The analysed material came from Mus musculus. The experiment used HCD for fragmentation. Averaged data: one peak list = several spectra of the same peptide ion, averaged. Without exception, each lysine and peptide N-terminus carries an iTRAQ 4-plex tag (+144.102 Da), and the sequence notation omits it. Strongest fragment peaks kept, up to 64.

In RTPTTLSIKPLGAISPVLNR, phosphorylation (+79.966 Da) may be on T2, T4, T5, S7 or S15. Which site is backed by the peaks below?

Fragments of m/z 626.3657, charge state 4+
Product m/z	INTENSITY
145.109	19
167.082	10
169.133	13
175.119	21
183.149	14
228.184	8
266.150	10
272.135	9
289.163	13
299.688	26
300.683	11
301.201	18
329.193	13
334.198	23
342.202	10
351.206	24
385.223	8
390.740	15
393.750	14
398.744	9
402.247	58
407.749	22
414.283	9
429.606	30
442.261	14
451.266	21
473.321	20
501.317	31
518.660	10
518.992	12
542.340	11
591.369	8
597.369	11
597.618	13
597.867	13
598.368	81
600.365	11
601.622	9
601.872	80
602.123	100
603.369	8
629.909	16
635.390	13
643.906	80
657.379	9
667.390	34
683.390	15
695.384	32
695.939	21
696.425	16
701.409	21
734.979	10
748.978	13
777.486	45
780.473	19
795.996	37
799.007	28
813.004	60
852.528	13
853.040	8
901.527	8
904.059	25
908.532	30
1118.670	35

The answer is S15, corresponding to RTPTTLSIKPLGAIS(+79.97)PVLNR. The modification must be on S15, not on S7, to fit b_9 2+ at 643.906, b_12 2+ at 777.486 and b_13 2+ at 813.004. Modification at S15 explains b_9 2+ at 643.906, b_12 2+ at 777.486 and b_13 2+ at 813.004; modification at T5 does not. Evidence: b_9 2+ at 643.906, b_12 2+ at 777.486 and b_13 2+ at 813.004. Fits S15. Does not fit T4.

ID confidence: confident, 99%
Fragment ions:
m/z 145.109: intact tag
m/z 175.119: y_1
m/z 272.135: y_2-NH3
m/z 289.163: y_2
m/z 299.688: y_5 2+
m/z 300.683: b_4 2+
m/z 334.198: y_6-H3PO4 2+
m/z 342.202: b_5-H2O 2+
m/z 351.206: b_5 2+
m/z 390.740: y_7-H3PO4 2+
m/z 398.744: b_6-H2O 2+
m/z 407.749: b_6 2+
m/z 429.606: b_9 3+
m/z 442.261: b_7-H2O 2+
m/z 451.266: b_7 2+
m/z 473.321: int. SIK
m/z 501.317: y_4
m/z 518.660: b_12 3+
m/z 518.992: b_12 3+ 13C
m/z 542.340: b_13 3+
m/z 598.368: y_5
m/z 600.365: b_4
m/z 601.872: parent-H3PO4 4+
m/z 602.123: parent-H3PO4 4+ 13C
m/z 635.390: b_9-NH3 2+
m/z 643.906: b_9 2+
m/z 667.390: y_6-H3PO4
m/z 683.390: b_5-H2O
m/z 695.939: y_12-H3PO4 2+
m/z 701.409: b_5
m/z 748.978: b_11 2+
m/z 777.486: b_12 2+
m/z 780.473: y_7-H3PO4
m/z 795.996: y_14-H3PO4 2+
m/z 813.004: b_13 2+
m/z 901.527: b_7
m/z 904.059: b_15-H3PO4 2+
m/z 908.532: y_9-H3PO4
m/z 1118.670: y_11-H3PO4